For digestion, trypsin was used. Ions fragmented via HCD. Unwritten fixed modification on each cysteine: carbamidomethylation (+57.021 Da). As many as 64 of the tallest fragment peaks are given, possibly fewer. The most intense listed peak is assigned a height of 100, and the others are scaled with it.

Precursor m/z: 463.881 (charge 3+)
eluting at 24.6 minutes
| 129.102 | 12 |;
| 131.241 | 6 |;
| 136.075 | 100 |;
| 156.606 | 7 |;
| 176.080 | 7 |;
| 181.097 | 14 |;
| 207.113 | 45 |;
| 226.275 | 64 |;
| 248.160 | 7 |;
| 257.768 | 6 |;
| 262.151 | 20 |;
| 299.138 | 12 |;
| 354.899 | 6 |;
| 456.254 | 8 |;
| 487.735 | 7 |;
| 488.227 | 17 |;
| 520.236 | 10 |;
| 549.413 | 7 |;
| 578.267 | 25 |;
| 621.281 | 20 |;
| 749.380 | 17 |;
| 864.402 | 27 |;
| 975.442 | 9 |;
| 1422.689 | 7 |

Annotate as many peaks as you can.
136.075 (imm Y) | 207.113 (a2) | 262.151 (y2) | 487.735 (y8-H2O++) | 488.227 (y8-NH3++) | 520.236 (y4) | 578.267 (y9++) | 621.281 (y5) | 749.380 (y6) | 864.402 (y7) | 975.442 (y8-NH3)

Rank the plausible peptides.
AYYQDKTEESR
Assignment confidence: very high
Competing matches: nothing close

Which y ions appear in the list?
y2, y4, y5, y6, y7 and y9.

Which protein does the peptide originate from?
Uncharacterized protein (CHLRE_16g682725v5, A8JBB4, Chlamydomonas reinhardtii), residues 200 to 210.

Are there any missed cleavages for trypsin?
1, located after K6.

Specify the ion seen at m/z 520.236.
Identity of m/z 520.236: y4 - the last 4 residues (EESR), charge 1+.